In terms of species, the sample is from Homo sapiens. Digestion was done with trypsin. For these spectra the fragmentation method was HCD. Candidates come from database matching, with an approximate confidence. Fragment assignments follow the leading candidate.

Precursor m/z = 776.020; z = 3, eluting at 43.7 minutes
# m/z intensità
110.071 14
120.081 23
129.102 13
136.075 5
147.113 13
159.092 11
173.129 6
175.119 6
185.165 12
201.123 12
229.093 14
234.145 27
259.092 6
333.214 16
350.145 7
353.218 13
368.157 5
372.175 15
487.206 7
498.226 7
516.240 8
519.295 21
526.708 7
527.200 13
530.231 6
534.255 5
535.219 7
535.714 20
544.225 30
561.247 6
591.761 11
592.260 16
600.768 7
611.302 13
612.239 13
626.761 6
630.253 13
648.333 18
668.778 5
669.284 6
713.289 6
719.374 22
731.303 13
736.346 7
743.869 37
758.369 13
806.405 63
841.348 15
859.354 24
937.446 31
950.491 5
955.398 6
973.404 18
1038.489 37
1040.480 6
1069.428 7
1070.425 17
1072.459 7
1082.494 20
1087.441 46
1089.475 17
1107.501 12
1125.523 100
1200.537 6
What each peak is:
immonium H 110.071
immonium F 120.081
y1-18 129.102
y1 147.113
immonium W 159.092
internal-IS-28 173.129
internal-IS 201.123
internal-NN 229.093
y2 234.145
y3 333.214
b3-18 350.145
b3 368.157
b8^2 487.206
y4 519.295
b9-18^2 535.219
b9-17^2 535.714
b9^2 544.225
b10-18^2 591.761
b10-17^2 592.260
b10^2 600.768
y11-17^2 611.302
b5-18 612.239
b5 630.253
y5 648.333
b6-18 713.289
y6 719.374
b6 731.303
y7 806.405
b7-18 841.348
b7 859.354
y8 937.446
b8-18 955.398
b8 973.404
y9 1038.489
b9-18 1069.428
b9-17 1070.425
b9 1087.441
y10-18 1107.501
y10 1125.523
b10 1200.537
First choice: ETHFDTQNNISTMSAEWVSK via the M+1 peak (prob. 0.90)
Elemental formula: C99H149N27O36S; Protein: ATP-dependent DNA/RNA helicase DHX36 (DHX36, Q9H2U1); Species: Homo sapiens; Neutral mass: 2325.038 Da (M+1 peak); Order taken from the database: E1-H3, F4-D5